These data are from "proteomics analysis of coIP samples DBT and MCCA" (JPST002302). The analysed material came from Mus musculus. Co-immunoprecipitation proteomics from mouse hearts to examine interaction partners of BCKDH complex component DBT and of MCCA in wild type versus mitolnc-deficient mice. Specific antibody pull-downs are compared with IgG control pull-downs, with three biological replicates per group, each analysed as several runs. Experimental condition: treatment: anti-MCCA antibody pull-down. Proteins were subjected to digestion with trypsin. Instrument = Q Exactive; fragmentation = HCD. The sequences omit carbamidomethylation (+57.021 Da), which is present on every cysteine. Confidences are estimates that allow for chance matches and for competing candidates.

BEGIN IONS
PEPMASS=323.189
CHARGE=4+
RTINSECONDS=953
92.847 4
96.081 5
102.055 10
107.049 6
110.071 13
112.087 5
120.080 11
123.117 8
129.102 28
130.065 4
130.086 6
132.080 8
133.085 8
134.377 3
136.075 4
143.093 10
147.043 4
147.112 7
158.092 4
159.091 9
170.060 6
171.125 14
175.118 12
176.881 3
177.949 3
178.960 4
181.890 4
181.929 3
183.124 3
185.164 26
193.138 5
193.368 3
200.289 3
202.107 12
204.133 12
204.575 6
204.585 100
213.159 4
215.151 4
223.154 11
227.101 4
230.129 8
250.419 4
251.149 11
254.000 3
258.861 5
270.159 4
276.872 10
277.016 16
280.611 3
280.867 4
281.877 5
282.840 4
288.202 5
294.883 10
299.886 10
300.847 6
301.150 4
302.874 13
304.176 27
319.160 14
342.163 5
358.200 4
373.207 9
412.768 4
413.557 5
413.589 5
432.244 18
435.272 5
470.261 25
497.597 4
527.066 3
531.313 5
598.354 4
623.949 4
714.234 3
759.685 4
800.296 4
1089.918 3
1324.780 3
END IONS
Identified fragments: 102.055 Imm-E, 110.071 Imm-H, 129.102 y1-H2O, 130.086 y1-NH3, 147.112 y1, 159.091 Imm-W, 223.154 a2, 251.149 b2, 304.176 b3-H2O, 373.207 y3, 435.272 b4, 470.261 y4, 598.354 y5
Potential peptides: {"HIAIAWKPPEK": "99%"}
Modified residues: none; Theoretical neutral mass: 1288.7292 Da; Share of listed intensity explained: 24%; Cleavages seen: 6 of 10; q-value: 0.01; Organism: Mus musculus; Precursor neutral mass: 1288.727 Da; Order taken from the database: H1-I2, A3-I4, A5-W6, P9-E10